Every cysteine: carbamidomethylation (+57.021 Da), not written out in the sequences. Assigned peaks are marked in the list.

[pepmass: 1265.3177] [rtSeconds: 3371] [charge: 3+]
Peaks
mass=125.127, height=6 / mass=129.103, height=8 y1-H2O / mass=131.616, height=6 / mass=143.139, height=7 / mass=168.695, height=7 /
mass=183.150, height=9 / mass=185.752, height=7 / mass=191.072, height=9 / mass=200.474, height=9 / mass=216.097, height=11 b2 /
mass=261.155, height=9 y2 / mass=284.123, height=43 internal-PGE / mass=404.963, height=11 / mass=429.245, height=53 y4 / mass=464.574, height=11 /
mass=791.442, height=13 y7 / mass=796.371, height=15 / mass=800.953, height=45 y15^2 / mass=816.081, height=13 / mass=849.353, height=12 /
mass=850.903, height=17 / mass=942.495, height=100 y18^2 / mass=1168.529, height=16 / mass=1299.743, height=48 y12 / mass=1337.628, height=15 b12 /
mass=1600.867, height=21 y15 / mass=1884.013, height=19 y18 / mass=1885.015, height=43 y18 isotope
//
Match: SQGEKEMYTLGITNFPIPGEPGFPLNAIYAKPANK via the M+1 peak (prob. 50%) / SQGEKEMYTLGITN[Deamidated]FPIPGEPGFPLNAIYAKPANK (prob. 10%)

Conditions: The sample material stems from Homo sapiens. Protease used: trypsin. Peptide fragmentation: HCD.